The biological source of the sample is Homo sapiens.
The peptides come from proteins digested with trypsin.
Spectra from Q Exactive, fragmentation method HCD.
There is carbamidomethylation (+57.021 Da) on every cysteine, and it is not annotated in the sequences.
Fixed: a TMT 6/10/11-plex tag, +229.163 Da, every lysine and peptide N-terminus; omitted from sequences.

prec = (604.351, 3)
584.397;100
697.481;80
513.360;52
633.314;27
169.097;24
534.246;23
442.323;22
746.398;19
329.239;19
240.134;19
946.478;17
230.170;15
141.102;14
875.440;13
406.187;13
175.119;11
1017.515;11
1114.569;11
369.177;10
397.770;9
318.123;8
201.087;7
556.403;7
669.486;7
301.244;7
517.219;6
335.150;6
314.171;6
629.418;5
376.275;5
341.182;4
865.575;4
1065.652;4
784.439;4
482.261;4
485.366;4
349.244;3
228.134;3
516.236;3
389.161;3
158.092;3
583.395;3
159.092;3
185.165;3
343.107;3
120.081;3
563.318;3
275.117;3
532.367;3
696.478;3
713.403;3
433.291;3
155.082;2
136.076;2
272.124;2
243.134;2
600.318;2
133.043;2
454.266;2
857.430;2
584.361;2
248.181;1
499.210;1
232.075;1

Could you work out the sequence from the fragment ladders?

The precursor, m/z 604.351 with charge state 3+, has neutral mass 1810.031 Da.

y series, reading in from the C-terminus, initial value water plus a proton (19.018):
y1 175.119: +156.101 = R
y2 335.150: +160.031 = C(+57.02)
y3 406.187: +71.037 = A
y4 534.246: +128.059 = Q
y5 633.314: +99.068 = V
y6 746.398: +113.084 = L/I
y7 875.440: +129.042 = E
y8 946.478: +71.038 = A
y9 1017.515: +71.037 = A
y10 1114.569: +97.054 = P
Going from the last y ion to the whole peptide (MH+): 696.47 = a gap, left open

In the b series, reading runs from the N-terminus and begins at a proton (1.007):
b1 329.239: +328.232 = V with the terminal +229.16
b2 442.323: +113.084 = L/I
b3 513.360: +71.037 = A
b4 584.397: +71.037 = A
b5 697.481: +113.084 = L/I
b7 865.575: +168.094 = a gap consistent with A + P
b9 1065.652: +200.077 = a gap consistent with A + E

The match is the peptide VLAALPAAELVQACR. Its calculated mass is 1810.034 Da. Note that the steps do not separate L from I.

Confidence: near certain
Labelled peaks:
133.043,immonium C(cam)
141.102,int PA-CO
158.092,y1-NH3+
169.097,int PA
175.119,y1+
201.087,int AE
228.134,int VQ
230.170,cleaved tag
232.075,int AC
240.134,int PAA
243.134,int EL
272.124,int AAE
301.244,a1+
314.171,int AEL
318.123,y2-NH3+
329.239,b1+
335.150,y2+
369.177,int PAAE
389.161,y3-NH3+
406.187,y3+
442.323,b2+
482.261,int PAAEL
485.366,a3+
513.360,b3+
516.236,y4-H2O+
517.219,y4-NH3+
534.246,y4+
556.403,a4+
584.397,b4+
633.314,y5+
669.486,a5+
697.481,b5+
746.398,y6+
857.430,y7-H2O+
865.575,b7+
875.440,y7+
946.478,y8+
1017.515,y9+
1065.652,b9+
1114.569,y10+